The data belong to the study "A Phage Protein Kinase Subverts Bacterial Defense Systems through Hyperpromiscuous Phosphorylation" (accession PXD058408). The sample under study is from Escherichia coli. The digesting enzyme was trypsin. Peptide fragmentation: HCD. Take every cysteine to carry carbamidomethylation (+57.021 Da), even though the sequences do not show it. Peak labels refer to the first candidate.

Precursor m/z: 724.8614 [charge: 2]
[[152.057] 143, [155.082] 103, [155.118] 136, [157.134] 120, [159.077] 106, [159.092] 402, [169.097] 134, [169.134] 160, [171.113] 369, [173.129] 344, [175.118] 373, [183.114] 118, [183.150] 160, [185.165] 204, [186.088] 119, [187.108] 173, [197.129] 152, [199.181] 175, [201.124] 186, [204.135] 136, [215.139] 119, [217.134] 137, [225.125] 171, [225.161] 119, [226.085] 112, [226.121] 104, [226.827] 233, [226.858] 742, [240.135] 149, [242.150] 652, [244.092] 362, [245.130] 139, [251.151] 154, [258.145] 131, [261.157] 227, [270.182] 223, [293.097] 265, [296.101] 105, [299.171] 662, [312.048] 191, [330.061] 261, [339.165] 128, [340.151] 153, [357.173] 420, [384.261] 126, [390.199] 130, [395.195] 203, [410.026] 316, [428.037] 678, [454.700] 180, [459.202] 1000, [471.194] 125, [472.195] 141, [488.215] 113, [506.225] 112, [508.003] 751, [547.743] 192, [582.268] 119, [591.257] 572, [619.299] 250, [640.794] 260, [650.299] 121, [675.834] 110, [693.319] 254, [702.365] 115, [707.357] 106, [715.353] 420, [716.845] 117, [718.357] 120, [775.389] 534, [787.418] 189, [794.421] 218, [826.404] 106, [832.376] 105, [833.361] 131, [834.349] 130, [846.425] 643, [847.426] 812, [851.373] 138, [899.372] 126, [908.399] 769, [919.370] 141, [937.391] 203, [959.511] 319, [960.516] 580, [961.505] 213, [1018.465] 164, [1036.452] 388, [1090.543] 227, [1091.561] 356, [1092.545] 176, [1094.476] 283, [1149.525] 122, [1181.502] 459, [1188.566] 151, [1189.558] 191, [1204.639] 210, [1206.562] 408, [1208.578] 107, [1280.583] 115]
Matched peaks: 171.113 -> b2; 175.118 -> y1; 339.165 -> b4-H2O; 357.173 -> b4; 488.215 -> b5; 961.505 -> y8; 1092.545 -> y9
First choice: LGGEMDKDMIAIR [0.90]
PTMs: none
Chemical formula: C60H105N17O20S2
Theoretical neutral mass: 1447.7163 Da
From protein: HTH-type transcriptional regulator PgrR (pgrR, P77333)
Measured neutral mass: 1447.708 Da